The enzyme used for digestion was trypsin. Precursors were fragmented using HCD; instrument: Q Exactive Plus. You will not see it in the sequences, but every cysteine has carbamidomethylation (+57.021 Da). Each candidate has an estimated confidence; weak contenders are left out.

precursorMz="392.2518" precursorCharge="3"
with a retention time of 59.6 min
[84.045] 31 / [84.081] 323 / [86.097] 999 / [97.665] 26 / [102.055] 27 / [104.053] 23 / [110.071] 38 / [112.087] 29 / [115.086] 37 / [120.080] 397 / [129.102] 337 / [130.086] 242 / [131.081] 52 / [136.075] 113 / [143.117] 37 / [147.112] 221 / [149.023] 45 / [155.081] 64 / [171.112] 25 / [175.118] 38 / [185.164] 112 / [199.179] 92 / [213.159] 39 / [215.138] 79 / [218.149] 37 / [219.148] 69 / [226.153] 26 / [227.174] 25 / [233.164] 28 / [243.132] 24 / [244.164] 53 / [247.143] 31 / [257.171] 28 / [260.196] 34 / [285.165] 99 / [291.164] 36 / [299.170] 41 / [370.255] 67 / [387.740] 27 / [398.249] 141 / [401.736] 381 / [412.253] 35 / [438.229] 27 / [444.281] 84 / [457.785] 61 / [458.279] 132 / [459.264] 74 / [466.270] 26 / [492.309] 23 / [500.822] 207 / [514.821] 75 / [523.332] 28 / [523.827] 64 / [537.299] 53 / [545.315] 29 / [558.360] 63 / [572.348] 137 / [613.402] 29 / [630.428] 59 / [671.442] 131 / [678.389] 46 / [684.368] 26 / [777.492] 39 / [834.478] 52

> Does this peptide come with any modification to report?
No, there is none to report.

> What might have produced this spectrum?
RGALFTRLIK, probability 0.99

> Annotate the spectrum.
{"imm. K-NH3": 84.081, "imm. L/I": 86.097, "imm. R-NH3": 112.087, "imm. F": 120.080, "y1-H2O": 129.102, "y1-NH3": 130.086, "y1": 147.112, "int. LI-CO": 199.179, "int. LI": 227.174, "a3": 257.171, "y2": 260.196, "b3": 285.165, "a4": 370.255, "b4": 398.249, "b7 2+": 401.736, "b8 2+": 458.279, "y9-H2O 2+": 500.822, "b9 2+": 514.821, "b5": 545.315, "y5-NH3": 613.402, "y5": 630.428, "y6": 777.492}

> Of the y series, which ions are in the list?
y1, y2, y5 and y6.

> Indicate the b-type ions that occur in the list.
b3, b4, b5, b7, b8 and b9.